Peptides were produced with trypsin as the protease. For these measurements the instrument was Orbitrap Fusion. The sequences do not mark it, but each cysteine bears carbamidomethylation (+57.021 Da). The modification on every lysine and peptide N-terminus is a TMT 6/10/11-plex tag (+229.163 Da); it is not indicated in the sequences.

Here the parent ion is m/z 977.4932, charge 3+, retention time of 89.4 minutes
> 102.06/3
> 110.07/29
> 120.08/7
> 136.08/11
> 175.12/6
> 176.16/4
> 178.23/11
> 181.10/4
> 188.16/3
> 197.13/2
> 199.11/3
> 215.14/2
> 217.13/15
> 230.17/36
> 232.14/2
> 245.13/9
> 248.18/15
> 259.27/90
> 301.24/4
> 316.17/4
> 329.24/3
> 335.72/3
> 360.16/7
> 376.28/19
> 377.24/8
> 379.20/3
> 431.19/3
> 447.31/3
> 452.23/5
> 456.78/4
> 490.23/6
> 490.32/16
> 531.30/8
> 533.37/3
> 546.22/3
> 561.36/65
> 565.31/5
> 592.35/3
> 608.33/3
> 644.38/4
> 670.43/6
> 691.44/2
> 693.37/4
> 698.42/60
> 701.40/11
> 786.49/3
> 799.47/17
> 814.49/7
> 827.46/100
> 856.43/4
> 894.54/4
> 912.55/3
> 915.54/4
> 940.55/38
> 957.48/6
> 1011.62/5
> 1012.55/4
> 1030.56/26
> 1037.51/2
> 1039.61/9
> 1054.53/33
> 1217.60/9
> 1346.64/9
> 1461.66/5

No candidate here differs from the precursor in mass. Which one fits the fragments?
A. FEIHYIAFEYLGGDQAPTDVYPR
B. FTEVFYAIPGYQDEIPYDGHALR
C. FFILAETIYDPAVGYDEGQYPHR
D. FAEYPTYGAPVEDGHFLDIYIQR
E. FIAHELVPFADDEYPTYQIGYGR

E, FIAHELVPFADDEYPTYQIGYGR. The counts of b and y ions that match are 2 for A, 2 for B, 2 for C, 2 for D and 18 for E.

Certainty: firm, 99%
Peak assignments: imm(E) (102.06), imm(H) (110.07), imm(F) (120.08), imm(Y) (136.08), y1 (175.12), int PT-H2O (181.10), int VP (197.13), int PT (199.11), int PF-CO (217.13), tag ion (230.17), y2 (232.14), int PF (245.13), int PFA (316.17), b1 (377.24), int PFAD (431.19), y4 (452.23), int PTYQ (490.23), b2 (490.32), a3 (533.37), int PFADD (546.22), b3 (561.36), y5 (565.31), a4 (670.43), y6 (693.37), b4 (698.42), a5 (799.47), b5 (827.46), y7 (856.43), a6 (912.55), b6 (940.55), y8 (957.48), a7 (1011.62), y9-NH3 (1037.51), b7 (1039.61), y9 (1054.53), y10 (1217.60), y11 (1346.64), y12 (1461.66)